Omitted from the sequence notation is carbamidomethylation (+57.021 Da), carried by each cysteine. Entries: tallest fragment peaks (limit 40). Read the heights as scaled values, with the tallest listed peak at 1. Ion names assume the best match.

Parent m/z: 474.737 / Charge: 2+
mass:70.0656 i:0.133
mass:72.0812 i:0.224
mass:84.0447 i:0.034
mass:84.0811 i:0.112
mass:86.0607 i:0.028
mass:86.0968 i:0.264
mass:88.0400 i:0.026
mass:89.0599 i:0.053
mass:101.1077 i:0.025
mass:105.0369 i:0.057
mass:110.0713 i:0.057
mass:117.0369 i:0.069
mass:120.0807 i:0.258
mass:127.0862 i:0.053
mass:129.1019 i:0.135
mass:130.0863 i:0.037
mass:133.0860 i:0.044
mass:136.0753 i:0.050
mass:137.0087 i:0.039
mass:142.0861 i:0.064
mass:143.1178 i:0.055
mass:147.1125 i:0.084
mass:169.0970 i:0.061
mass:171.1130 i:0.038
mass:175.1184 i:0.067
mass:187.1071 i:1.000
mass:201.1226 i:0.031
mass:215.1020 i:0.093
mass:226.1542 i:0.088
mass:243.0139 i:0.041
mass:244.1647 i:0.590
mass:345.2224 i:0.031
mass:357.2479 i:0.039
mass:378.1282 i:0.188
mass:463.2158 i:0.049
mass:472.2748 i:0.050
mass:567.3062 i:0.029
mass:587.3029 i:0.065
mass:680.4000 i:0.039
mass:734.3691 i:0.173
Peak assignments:
* 147.1125 = y1 +K
* 244.1647 = y2 +P
* 357.2479 = y3 +I
* 472.2748 = y4 +D
* 587.3029 = y5 +D
* 734.3691 = y6 +F
* 215.1020 = b2 +DV
* 129.1019 = y1-H2O
* 130.0863 = y1-NH3
* 226.1542 = y2-H2O
* 88.0400 = a1
* 187.1071 = a2
* 378.1282 = internal-FDD
* 70.0656 = immonium P
* 72.0812 = immonium V
* 84.0811 = immonium K-NH3
* 86.0968 = immonium L/I
* 101.1077 = immonium K
* 120.0807 = immonium F
First choice: DVFDDIPK [firm]
Modified residues: none | Theoretical neutral mass: 947.4600 Da | Intensity explained: 78% | Bonds covered: 6 of 7 | Precursor neutral mass: 947.459 Da | Order not fixed by the main ion series: D1-V2

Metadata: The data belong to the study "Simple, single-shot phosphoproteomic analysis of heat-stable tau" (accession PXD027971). Species listed for the study: Macaca mulatta and Rattus norvegicus. Conditions of this sample: material: dorsolateral prefrontal cortex; time: 25.3 years of age; age group: aged; extract: heat-stable fraction, total lysate (unenriched). Digest: trypsin. The mass spectrometer was Q Exactive.